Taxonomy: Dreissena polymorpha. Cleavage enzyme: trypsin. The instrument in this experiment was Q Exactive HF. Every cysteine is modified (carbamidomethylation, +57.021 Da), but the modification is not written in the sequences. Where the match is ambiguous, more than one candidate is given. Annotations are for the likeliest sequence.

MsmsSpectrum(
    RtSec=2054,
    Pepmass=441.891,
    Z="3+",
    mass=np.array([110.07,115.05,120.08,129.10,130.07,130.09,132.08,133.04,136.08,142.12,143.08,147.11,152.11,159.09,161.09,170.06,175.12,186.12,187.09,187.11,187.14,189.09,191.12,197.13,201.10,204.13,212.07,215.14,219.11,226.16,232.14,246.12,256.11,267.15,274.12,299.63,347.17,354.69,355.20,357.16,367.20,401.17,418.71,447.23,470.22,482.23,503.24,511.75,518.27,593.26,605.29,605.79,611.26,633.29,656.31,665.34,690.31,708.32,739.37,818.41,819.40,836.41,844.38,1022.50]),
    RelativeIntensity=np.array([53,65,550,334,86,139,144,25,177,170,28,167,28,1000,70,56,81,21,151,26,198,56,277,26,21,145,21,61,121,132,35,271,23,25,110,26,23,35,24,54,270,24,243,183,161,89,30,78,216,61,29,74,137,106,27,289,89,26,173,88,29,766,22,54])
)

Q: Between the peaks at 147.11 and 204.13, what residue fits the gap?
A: The difference is 57.02, which corresponds to glycine (G), residue mass 57.02.

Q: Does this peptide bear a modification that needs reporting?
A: Modifications to report: none.

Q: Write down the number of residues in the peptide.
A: 11 residues in total.

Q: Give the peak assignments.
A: 147.11 = y1 +K, 204.13 = y2 +G, 367.20 = y3 +Y, 482.23 = y4 +D, 611.26 = y5 +E, 739.37 = y6 +K, 836.41 = y7 +P, 418.71 = y7++, 1022.50 = y8 +W, 511.75 = y8++, 605.79 = y10++ +TS, 215.14 = b2 +IT, 129.10 = y1-H2O, 130.09 = y1-NH3, 186.12 = y2-H2O, 187.11 = y2-NH3, 593.26 = y5-H2O, 818.41 = y7-H2O, 503.24 = y8-NH3++, 197.13 = b2-H2O, 187.14 = a2, 161.09 = TS-CO internal, 189.09 = TS internal, 226.16 = PK internal, 246.12 = SW-CO internal, 256.11 = SW-H2O internal, 274.12 = SW internal, 355.20 = PKE internal, 470.22 = PKED internal, 633.29 = PKEDY internal, 690.31 = PKEDYG internal, 136.08 = immonium Y, 159.09 = immonium W

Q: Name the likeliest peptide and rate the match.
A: ITSWPKEDYGK
Confidence: near certain, 99%

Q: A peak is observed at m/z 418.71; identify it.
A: The signal at m/z 418.71 corresponds to y7++, namely the last 7 residues (PKEDYGK), charge 2+.

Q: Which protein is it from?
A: Actin-modulator (DPMN_121119, A0A9D4GPX7), residues 57 to 67; number of other genes with the same peptide: 1.